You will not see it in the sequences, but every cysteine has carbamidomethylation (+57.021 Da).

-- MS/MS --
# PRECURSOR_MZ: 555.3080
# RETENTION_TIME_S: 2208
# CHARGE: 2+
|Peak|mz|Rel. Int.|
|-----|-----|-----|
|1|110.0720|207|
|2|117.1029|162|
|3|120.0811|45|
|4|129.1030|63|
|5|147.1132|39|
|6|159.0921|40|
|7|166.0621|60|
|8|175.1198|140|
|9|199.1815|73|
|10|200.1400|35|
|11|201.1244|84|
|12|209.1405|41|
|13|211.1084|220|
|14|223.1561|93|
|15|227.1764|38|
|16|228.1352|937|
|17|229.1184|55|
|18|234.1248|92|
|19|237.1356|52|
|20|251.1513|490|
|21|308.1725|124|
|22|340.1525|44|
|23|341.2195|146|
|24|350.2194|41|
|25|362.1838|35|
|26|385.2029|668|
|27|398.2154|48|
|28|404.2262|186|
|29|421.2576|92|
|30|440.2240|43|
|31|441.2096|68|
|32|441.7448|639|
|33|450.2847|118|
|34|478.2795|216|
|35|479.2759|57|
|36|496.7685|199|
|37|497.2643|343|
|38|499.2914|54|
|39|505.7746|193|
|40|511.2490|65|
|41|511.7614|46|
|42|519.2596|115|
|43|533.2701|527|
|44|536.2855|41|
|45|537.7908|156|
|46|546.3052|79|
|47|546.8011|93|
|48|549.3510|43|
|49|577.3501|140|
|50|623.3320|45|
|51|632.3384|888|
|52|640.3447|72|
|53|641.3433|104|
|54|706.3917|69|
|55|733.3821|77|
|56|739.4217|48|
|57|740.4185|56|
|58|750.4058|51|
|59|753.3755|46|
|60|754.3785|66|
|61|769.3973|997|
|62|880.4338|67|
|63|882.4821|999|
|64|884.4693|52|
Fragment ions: y7 (882.48), y6 (769.40), b2 (228.14), y5 (632.34), y6++ (385.20), y7++ (441.74), y4 (533.27), internal LH (251.15), y8-NH3++ (497.26), b2-NH3 (211.11), b4 (478.28), H immonium (110.07), y8-H2O++ (496.77), y8++ (505.77), y3 (404.23), b3 (341.22), b5 (577.35), y1 (175.12), a4 (450.28), internal LH-CO (223.16), precursor-NH3++ (546.80), internal VE-CO (201.12), precursor-H2O++ (546.31), b6 (706.39), internal VE (229.12), internal HV (237.14), a5 (549.35), internal HV-CO (209.14), internal LHV (350.22), a2 (200.14)
Proposed peptide: VQLHVETQR
Confidence: 0.99
Calculated monoisotopic mass: 1108.5989 Da
Error: +2.3 ppm
Matched intensity: 80%
Species: Homo sapiens
Precursor neutral mass: 1108.601 Da

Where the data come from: Taxonomy: Homo sapiens. Dissociation method: HCD.